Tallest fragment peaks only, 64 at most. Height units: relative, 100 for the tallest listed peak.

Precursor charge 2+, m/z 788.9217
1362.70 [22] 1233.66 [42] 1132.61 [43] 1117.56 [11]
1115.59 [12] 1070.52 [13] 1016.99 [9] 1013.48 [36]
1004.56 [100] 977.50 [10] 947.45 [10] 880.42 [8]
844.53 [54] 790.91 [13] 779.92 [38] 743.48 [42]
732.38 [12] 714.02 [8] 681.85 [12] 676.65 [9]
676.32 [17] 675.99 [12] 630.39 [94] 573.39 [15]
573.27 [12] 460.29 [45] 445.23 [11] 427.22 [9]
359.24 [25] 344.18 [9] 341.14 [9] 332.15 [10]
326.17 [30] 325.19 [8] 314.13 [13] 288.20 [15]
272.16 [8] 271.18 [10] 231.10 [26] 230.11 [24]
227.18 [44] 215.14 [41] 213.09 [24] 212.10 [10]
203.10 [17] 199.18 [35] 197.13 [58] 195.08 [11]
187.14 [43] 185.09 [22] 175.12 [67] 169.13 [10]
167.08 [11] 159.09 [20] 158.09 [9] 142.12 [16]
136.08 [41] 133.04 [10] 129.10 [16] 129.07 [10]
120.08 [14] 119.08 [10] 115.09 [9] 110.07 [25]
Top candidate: ITETQC(cam)TLGLTALR
How sure: 0.99
Mass error: -0.1 ppm | Intensity explained: 68% | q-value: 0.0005 | Source protein: PHD finger protein 10 (PHF10, Q8WUB8) | Residues: 129-142 | Residues the ladder does not order: G9-L10
Peaks accounted for:
- 133.04: imm. C(cam)
- 158.09: y1-NH3
- 175.12: y1
- 187.14: a2
- 197.13: b2-H2O
- 203.10: internal TE-CO
- 212.10: internal TQ-H2O
- 213.09: internal TE-H2O
- 215.14: b2
- 230.11: internal TQ
- 231.10: internal TE
- 271.18: y2-NH3
- 272.16: internal TLG
- 288.20: y2
- 314.13: internal TET-H2O
- 326.17: b3-H2O
- 332.15: internal TET
- 344.18: b3
- 359.24: y3
- 427.22: b4-H2O
- 445.23: b4
- 460.29: y4
- 630.39: y6
- 681.85: y12++
- 732.38: y13++
- 743.48: y7
- 779.92: precursor-H2O++
- 844.53: y8
- 947.45: b8
- 1004.56: y9
- 1115.59: y10-NH3
- 1117.56: b10
- 1132.61: y10
- 1233.66: y11
- 1362.70: y12

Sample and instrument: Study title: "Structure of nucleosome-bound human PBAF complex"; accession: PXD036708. The sample comes from Homo sapiens. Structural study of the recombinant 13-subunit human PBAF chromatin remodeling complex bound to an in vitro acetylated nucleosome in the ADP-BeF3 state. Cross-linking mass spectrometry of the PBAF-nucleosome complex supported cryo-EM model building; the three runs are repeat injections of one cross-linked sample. Conditions of this sample: strain: Expi293F; material: purified recombinant PBAF complex bound to acetylated nucleosome; treatment: DSS cross-linking with ADP-BeF3. The sample was digested using trypsin. The spectra come from Q Exactive, and fragmentation was by HCD.